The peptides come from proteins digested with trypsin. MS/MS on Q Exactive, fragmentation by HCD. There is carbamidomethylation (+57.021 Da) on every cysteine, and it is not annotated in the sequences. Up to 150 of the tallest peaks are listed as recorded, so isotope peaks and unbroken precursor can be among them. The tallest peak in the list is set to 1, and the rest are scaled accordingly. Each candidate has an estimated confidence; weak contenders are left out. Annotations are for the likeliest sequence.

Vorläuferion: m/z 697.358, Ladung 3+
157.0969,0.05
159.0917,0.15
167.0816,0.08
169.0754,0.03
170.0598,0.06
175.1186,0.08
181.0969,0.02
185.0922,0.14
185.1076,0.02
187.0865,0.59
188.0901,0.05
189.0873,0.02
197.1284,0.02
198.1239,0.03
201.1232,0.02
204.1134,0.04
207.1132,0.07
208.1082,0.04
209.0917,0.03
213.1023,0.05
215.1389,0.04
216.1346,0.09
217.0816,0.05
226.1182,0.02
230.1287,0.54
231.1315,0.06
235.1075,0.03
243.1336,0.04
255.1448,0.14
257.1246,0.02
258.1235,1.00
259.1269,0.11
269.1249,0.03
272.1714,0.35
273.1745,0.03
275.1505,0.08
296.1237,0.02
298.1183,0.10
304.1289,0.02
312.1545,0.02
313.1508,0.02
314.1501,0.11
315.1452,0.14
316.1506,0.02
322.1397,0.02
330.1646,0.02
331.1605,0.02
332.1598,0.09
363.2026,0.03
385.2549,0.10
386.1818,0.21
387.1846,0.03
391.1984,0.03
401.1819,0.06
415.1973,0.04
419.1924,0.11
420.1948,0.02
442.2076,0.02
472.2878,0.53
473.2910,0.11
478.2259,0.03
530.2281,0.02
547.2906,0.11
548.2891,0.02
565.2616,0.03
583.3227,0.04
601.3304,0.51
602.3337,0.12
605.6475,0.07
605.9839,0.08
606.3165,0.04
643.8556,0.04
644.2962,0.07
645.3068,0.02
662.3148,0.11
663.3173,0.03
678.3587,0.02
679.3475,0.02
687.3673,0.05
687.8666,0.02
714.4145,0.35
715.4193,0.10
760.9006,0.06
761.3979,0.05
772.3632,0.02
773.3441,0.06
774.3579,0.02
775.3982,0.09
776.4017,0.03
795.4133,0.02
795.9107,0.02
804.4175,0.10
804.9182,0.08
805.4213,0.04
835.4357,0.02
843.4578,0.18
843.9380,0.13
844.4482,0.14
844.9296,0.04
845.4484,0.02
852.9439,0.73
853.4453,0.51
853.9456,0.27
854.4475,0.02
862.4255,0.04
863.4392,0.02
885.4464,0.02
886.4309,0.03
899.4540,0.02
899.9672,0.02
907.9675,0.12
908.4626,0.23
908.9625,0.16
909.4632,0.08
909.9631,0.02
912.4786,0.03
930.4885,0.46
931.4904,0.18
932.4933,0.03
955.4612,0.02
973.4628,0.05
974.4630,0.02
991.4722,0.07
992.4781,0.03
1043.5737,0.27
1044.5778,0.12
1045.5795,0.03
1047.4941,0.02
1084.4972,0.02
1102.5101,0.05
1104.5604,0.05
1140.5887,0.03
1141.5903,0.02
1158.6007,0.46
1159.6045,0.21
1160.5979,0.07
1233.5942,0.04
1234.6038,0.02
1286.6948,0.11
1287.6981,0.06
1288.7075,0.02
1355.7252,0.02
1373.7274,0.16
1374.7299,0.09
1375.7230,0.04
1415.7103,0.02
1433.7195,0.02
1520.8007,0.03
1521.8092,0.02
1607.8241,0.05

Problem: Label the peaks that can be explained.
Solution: 175.12 is y1 +R | 272.17 is y2 +P | 385.25 is y3 +L | 472.29 is y4 +S | 601.33 is y5 +E | 714.41 is y6 +L | 843.46 is y7 +E | 930.49 is y8 +S | 1043.57 is y9 +L | 1158.60 is y10 +D | 1286.69 is y11 +K | 643.86 is y11++ | 1373.73 is y12 +S | 687.37 is y12++ | 1520.80 is y13 +F | 760.90 is y13++ | 1607.82 is y14 +S | 804.42 is y14++ | 852.94 is y15++ +P | 258.12 is b2 +AW | 386.18 is b3 +Q | 1047.49 is b9 | 255.14 is y2-NH3 | 583.32 is y5-H2O | 912.48 is y8-H2O | 1140.59 is y10-H2O | 1355.73 is y12-H2O | 678.36 is y12-H2O++ | 795.41 is y14-H2O++ | 795.91 is y14-NH3++ | 843.94 is y15-H2O++ | 907.97 is y16-H2O++ | 908.46 is y16-NH3++ | 230.13 is a2 | 157.10 is int(PS-CO) | 167.08 is int(PS-H2O) | 185.09 is int(PS) | 189.09 is int(SE-CO) | 198.12 is int(QP-CO) | 201.12 is int(LS) | 207.11 is int(SF-CO) | 215.14 is int(EL-CO) | 216.13 is int(SK) | 217.08 is int(SE) | 226.12 is int(QP) | 235.11 is int(SF) | 243.13 is int(EL) | 304.13 is int(SFS-H2O) | 312.15 is int(LSE-H2O) | 313.15 is int(QPS) | 314.15 is int(PSF-H2O) | 315.15 is int(WQ) | 316.15 is int(DLS) | 322.14 is int(SFS) | 330.16 is int(LSE) | 331.16 is int(SKD) | 332.16 is int(PSF) | 363.20 is int(FSK) | 419.19 is int(PSFS) | 478.23 is int(FSKD) | 547.29 is int(PSFSK) | 662.31 is int(PSFSKD) | 159.09 is W immonium | 231.13 is a2 isotope | 259.13 is b2 isotope | 273.17 is y2 isotope | 387.18 is b3 isotope | 420.19 is int(PSFS) isotope | 473.29 is y4 isotope | 548.29 is int(PSFSK) isotope | 602.33 is y5 isotope | 663.32 is int(PSFSKD) isotope | 687.87 is y12++ isotope | 715.42 is y6 isotope | 761.40 is y13++ isotope | 804.92 is y14++ isotope | 805.42 is y14++ 2nd isotope | 853.45 is y15++ isotope | 853.95 is y15++ 2nd isotope | 854.45 is y15++ 3rd isotope | 908.96 is y16-NH3++ isotope | 909.46 is y16-NH3++ 2nd isotope | 909.96 is y16-NH3++ 3rd isotope | 931.49 is y8 isotope | 932.49 is y8 2nd isotope | 1044.58 is y9 isotope | 1045.58 is y9 2nd isotope | 1141.59 is y10-H2O isotope | 1159.60 is y10 isotope | 1160.60 is y10 2nd isotope | 1287.70 is y11 isotope | 1288.71 is y11 2nd isotope | 1374.73 is y12 isotope | 1375.72 is y12 2nd isotope | 1521.81 is y13 isotope

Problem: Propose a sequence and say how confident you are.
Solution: AWQPSFSKDLSELESLPR - 99%

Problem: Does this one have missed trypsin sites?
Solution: 1 in total, after K8.

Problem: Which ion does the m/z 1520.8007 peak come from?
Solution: The peak at m/z 1520.8007 comes from y13, that is, the last 13 residues (FSKDLSELESLPR), charge 1+.

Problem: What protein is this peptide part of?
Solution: Pseudouridylate synthase RPUSD4, mitochondrial (LtaPh_0102800, A0A640K7I0, Leishmania tarentolae), residues 9 to 26.

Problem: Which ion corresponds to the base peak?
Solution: The ion observed at m/z 258.1235 is b2. It represents the first 2 residues (AW), charge 1+.